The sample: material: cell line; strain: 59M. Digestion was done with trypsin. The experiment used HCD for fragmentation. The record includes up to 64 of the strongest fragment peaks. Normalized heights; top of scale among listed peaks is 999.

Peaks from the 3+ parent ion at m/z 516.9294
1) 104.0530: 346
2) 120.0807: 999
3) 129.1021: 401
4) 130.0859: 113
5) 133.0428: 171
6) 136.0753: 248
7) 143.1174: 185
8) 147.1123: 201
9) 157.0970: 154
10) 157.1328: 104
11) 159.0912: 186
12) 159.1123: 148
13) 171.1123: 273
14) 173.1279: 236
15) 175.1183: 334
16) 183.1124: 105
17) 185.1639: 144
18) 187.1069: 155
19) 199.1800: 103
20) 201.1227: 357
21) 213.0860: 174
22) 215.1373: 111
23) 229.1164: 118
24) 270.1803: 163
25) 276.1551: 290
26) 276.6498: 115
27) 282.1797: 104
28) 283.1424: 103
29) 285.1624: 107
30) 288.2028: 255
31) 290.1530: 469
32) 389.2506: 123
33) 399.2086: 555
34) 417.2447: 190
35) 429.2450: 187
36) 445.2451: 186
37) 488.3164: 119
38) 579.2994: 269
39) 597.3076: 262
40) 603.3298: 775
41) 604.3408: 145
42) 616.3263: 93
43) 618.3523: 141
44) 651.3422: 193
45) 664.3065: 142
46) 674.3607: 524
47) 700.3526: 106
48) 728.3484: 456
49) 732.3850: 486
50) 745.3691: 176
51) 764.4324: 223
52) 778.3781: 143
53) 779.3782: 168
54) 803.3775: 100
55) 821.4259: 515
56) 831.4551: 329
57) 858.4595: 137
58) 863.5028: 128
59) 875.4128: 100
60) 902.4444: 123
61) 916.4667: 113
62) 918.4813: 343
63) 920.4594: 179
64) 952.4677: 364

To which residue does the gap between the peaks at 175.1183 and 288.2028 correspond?
Gap of 113.0845 observed, consistent with residue mass 113.0841 for leucine or isoleucine (L/I).

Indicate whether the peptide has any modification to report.
Negative.

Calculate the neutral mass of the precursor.
Result 1547.766 Da; calc: (m/z − 1.00728) × 3.

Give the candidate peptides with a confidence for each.
1. RQNPTMFAWEIR	confident, 99%

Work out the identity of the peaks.
175.1183 y1 | 288.2028 y2 | 417.2447 y3 | 674.3607 y5 | 821.4259 y6 | 952.4677 y7 | 285.1624 b2 | 399.2086 b3 | 597.3076 b5 | 728.3484 b6 | 875.4128 b7 | 579.2994 b5-H2O | 290.1530 b5-H2O^2 | 700.3526 a6 | 104.0530 immonium M | 120.0807 immonium F | 159.0912 immonium W